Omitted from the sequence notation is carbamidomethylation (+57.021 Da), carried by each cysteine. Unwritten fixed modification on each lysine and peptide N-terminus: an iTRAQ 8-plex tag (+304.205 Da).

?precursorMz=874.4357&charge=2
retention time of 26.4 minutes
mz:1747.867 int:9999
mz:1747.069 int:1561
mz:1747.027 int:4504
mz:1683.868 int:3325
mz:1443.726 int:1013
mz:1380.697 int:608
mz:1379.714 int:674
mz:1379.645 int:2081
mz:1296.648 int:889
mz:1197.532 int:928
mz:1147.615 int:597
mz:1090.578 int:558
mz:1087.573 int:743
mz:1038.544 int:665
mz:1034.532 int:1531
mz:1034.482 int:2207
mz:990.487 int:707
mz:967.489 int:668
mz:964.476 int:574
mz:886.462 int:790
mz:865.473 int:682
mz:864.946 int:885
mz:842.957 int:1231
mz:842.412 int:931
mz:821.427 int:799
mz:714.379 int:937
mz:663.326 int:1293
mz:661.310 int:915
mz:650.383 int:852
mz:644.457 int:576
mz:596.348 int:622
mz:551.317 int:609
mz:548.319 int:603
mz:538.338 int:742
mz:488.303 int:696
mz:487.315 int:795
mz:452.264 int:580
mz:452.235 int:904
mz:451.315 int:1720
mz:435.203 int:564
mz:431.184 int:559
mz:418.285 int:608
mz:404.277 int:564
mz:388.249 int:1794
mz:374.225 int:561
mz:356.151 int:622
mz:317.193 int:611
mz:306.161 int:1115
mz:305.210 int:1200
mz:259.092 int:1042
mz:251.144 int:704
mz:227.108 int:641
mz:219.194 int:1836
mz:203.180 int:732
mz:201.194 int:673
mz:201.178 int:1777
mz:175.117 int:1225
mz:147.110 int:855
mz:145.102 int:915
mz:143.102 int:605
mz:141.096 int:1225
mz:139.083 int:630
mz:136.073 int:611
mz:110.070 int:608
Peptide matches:
* M(+15.99)VYPYLPEEMR, probability 0.90
Elemental formula: C72[13C]7H122N17[15N]O22S2 | Precursor mass error: -3.4 ppm | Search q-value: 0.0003 | Protein match: Protein TIC 40, chloroplastic (Ahy_A01g004188, A0A445EVK2) | Taxon: Arachis hypogaea | Residues the ladder does not order: P4-L6, P7-E8
Identified fragments: 175.117: y1; 306.161: y2; 435.203: y3; 661.310: y5; 1034.482: y8; 1296.648: y10; 551.317: b2; 714.379: b3; 1087.573: b6; 487.315: b2-CH4SO; 650.383: b3-CH4SO; 1747.867: parent; 305.210: tag ion

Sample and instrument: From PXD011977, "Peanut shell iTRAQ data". The sample derives from Arachis hypogaea. Proteomic identification and quantitation of peanut shells under different treatment conditions. Samples were iTRAQ-labelled, pooled into two multiplexed sets, and each set was separated into high-pH reversed-phase fractions analysed by LC-MS/MS. Sample details: run type: fraction series; material: shell; extract: high-pH reversed-phase peptide fraction; itraq channels: mixed treatment conditions. Protease used: trypsin. MS instrument: TripleTOF 5600.